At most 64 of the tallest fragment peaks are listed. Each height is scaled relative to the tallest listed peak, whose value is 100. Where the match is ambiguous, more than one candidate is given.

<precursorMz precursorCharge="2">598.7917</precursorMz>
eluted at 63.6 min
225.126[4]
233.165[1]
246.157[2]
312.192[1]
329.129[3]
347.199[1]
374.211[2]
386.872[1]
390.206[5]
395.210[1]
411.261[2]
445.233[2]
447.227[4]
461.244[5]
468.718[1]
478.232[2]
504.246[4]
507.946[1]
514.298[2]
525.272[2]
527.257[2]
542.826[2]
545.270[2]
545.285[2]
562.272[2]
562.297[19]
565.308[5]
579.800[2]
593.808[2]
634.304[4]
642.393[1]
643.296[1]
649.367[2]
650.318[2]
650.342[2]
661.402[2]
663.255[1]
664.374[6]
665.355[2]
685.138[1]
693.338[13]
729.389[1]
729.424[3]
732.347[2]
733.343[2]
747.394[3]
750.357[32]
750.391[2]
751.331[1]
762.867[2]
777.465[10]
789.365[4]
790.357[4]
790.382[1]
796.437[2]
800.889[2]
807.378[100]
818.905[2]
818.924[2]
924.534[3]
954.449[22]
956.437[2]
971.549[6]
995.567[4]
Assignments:
246.157  y2
374.211  y3
461.244  y4
562.297  y5
693.338  y6
750.357  y7
807.378  y8
954.449  y9
390.206  b3
447.227  b4
504.246  b5
545.270  y5-NH3
732.347  y7-H2O
733.343  y7-NH3
789.365  y8-H2O
790.357  y8-NH3
468.718  y9-H2O(2+)
525.272  y10-H2O(2+)
225.126  b2-H2O
Possible sequences:
- (+42.01)-SLFGGMTSQAR [almost certain, 99%]
Mods: acetylation on the N-terminus
Elemental formula: C50H81N15O17S
Error: +2.7 ppm
Explained intensity: 69%
Cleavages seen: 8 of 10
Neutral mass: 1195.569 Da
Order not fixed by the main ion series: S1-L2, A10-R11

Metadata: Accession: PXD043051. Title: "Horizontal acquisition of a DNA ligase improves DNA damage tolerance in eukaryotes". The sample was prepared from Adineta vaga. The sample: material: whole animal soluble protein extract. Peptides were produced with trypsin as the protease. Note that the instrument was timsTOF Pro.